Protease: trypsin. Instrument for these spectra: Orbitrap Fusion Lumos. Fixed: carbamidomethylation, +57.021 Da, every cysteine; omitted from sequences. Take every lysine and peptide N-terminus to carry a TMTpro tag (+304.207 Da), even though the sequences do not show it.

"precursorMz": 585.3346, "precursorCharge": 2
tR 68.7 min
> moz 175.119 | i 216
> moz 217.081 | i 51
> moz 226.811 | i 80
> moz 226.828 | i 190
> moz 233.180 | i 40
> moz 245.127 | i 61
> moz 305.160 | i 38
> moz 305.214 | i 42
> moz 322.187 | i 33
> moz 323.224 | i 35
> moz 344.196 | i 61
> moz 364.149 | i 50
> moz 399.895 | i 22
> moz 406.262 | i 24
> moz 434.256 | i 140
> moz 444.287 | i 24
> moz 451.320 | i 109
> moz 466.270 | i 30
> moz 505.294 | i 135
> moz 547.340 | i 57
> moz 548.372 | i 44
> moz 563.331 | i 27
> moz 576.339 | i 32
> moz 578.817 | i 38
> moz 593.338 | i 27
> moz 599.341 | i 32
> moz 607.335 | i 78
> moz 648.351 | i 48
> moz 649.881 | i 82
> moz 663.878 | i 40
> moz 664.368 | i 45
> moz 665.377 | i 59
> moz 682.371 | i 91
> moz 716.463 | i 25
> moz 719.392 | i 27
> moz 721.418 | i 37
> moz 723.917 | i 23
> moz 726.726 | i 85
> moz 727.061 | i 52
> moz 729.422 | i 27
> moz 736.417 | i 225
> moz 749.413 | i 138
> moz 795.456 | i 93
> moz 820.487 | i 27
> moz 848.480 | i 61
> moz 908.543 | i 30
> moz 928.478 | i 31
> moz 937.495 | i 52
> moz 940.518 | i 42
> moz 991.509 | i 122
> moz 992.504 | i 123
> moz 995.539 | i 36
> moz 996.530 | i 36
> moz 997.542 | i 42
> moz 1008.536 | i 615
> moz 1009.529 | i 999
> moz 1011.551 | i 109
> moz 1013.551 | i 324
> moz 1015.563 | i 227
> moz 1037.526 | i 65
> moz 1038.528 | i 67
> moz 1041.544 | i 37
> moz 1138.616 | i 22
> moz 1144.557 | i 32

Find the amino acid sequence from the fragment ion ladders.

The uncharged mass of the precursor at m/z 585.3346 (2+) is 1168.655 Da.

With water plus a proton (19.018) as the starting point, the y ladder from the C-terminus reads:
y1 175.119: +156.101 = R
y2 322.187: +147.068 = F
y(n) 665.377: +343.190 = a gap, left open
y(n) 736.417: +71.040 = A
Subtract the last y ion from the whole peptide (MH+): 433.24 = E with the terminal +304.21

Start at 1.007 (a proton) and follow the b series from the N-terminus:
b1 434.256: +433.249 = E with the terminal +304.21
b2 505.294: +71.038 = A
b4 749.413: +244.119 = maybe F + P, or L/I + M; order not shown
b5 848.480: +99.067 = V
Final b -> MH+ less water: 303.17 = maybe F + R; order not shown

Combined: EA<244.119>VFR. These steps give only the mass of each gap.

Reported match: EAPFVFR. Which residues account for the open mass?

244.119 Da is PF, whose residues add up to 244.121.
The whole peptide comes to 1168.657 Da, against 1168.655 measured.

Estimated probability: 99%
Annotated peaks:
736.417  y6
175.119  y1
434.256  b1
749.413  b4
505.294  b2
848.480  b5
344.196  internal-PFV
665.377  y5
648.351  y5-17
305.214  whole tag
305.160  y2-17
721.418  a4
322.187  y2
719.392  y6-17
820.487  a5
406.262  a1